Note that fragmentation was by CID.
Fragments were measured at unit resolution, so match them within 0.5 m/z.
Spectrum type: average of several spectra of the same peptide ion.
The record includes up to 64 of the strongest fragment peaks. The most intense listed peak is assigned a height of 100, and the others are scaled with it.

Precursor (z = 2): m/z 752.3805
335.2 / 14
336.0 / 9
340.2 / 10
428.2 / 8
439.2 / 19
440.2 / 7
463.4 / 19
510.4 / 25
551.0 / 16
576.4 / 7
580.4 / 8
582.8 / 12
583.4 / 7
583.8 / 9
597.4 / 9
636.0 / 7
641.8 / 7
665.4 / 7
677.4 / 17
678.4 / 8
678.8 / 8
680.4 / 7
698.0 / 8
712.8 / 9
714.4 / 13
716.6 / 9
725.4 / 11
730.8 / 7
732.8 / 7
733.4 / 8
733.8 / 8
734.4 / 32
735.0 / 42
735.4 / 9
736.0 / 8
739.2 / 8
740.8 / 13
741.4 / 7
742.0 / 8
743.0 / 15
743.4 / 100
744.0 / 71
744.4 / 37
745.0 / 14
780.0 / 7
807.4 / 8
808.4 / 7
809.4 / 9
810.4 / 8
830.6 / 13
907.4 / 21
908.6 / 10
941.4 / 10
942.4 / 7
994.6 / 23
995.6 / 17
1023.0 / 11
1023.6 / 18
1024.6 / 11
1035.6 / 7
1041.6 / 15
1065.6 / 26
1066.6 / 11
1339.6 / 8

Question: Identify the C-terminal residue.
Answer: Lysine, i.e. K.

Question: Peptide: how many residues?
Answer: Its length is 14 residues.

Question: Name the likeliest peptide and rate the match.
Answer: Q[-17.0265]EVVASTETLQTSK - almost certain, 99%

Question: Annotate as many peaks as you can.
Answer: y3 335.2, b3 340.2, b4 439.2, b4 13C 440.2, y4 463.4, b5 510.4, y5 576.4, b6-NH3 580.4, y11++ 582.8, b6 597.4, y6 677.4, y6 13C 678.4, b7-H2O 680.4, parent-H2O++ 743.4, b8-H2O 809.4, y8 907.4, y8 13C 908.6, y9 994.6, y9 13C 995.6, b10-H2O 1023.6, b10-H2O 13C 1024.6, b10 1041.6, y10 1065.6, y10 13C 1066.6, b13-H2O 1339.6

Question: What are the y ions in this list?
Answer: y3, y4, y5, y6, y8, y9, y10 and y11.

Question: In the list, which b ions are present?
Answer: b3, b4, b5, b6 and b10.

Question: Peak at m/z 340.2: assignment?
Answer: m/z 340.2 corresponds to b3, i.e. the first 3 residues (QEV), charge 1+.

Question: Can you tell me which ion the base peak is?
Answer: Peak m/z 743.4 -> parent-H2O++: the whole peptide after loss of water.